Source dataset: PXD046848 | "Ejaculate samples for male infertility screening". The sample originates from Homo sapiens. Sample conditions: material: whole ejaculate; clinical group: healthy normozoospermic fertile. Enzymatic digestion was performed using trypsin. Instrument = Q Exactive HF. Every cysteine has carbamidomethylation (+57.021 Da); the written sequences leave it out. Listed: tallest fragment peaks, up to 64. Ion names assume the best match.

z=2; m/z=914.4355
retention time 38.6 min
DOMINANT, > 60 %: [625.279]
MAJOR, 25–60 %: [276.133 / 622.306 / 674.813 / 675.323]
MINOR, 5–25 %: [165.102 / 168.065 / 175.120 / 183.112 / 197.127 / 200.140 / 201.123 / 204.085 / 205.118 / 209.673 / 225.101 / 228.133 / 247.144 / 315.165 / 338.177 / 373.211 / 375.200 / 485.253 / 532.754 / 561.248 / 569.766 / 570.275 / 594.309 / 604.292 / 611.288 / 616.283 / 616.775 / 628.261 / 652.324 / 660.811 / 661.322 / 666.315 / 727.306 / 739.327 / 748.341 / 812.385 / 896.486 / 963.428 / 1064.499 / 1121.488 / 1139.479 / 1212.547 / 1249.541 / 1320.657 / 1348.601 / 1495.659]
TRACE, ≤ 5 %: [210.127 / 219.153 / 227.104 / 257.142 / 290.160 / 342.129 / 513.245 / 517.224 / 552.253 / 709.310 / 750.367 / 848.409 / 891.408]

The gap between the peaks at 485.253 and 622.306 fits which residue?
Subtraction gives 137.053, which matches the residue mass of histidine (H) (137.059).

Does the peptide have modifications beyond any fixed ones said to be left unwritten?
No, nothing to report.

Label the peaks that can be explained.
y2 +VS = 205.118, b2 +HS = 225.101, b3 +L = 338.177, b4 +F = 485.253, b5 +H = 622.306, b7 +PE = 848.409, b8 +D = 963.428, b9 +T = 1064.499, b9²⁺ = 532.754, b10 +G = 1121.488, b10²⁺ = 561.248, b11 +Q = 1249.541, b11²⁺ = 625.279, b12²⁺ +V = 674.813, b13²⁺ +F = 748.341, b14²⁺ +Q = 812.385, y3-H2O = 315.165, b5-H2O = 604.292, b10-H2O²⁺ = 552.253, b11-H2O²⁺ = 616.283, b11-NH3²⁺ = 616.775, b12-NH3²⁺ = 666.315, a5 = 594.309, int SL-H2O = 183.112, int QV-CO = 200.140, int SL = 201.123, int QV = 228.133, int VF = 247.144, int FQ = 276.133, int PED = 342.129, int QVF = 375.200

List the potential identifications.
1. HSLFHPEDTGQVFQVS	0.99

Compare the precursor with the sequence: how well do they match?
The deviation from the calculated m/z of 914.4367 is -1.3 ppm.